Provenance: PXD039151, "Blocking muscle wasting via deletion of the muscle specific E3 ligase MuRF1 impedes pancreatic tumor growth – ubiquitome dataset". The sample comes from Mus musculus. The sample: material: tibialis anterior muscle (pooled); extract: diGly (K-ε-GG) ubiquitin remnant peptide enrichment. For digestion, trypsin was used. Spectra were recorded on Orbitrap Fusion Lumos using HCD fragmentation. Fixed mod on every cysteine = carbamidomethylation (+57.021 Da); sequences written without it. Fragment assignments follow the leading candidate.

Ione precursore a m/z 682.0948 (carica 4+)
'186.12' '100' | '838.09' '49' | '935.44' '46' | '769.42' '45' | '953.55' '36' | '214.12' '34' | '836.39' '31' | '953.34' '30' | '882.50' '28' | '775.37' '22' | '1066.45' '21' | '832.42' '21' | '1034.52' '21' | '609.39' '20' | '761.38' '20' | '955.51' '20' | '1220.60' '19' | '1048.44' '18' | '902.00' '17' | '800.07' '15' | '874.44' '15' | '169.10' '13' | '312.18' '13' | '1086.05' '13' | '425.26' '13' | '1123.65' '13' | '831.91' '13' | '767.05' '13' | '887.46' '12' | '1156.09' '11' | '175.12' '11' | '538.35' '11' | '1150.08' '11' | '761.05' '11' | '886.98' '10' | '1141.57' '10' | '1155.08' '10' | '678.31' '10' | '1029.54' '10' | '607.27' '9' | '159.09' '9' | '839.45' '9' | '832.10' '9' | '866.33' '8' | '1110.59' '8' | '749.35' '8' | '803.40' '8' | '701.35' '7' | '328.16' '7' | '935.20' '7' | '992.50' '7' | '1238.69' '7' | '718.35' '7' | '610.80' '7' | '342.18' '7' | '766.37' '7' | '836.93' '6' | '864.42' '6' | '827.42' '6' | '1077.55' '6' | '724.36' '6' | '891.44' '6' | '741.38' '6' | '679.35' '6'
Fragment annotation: 175.12 y1 +R, 312.18 y2 +H, 425.26 y3 +I, 538.35 y4 +L, 609.39 y5 +A, 769.42 y6 +C, 882.50 y7 +L, 953.55 y8 +A, 1123.65 y10 +GL, 1238.69 y11 +D, 886.98 y15²⁺, 955.51 y16²⁺ +H, 1086.05 y18²⁺ +NF, 724.36 y18³⁺, 1150.08 y19²⁺ +Q, 767.05 y19³⁺, 800.07 y20³⁺ +V, 838.09 y21³⁺ +N, 214.12 b2 +NV, 328.16 b3 +N, 827.42 y14-H2O²⁺, 1077.55 y18-NH3²⁺, 1141.57 y19-NH3²⁺, 935.44 b8-H2O, 186.12 a2, 342.18 internal-NVQ, 159.09 immonium W
Possible sequences:
  NVNVQNFHTSW(diox)KDGLALCALIHR | 80%
Precursor neutral mass: 2724.350 Da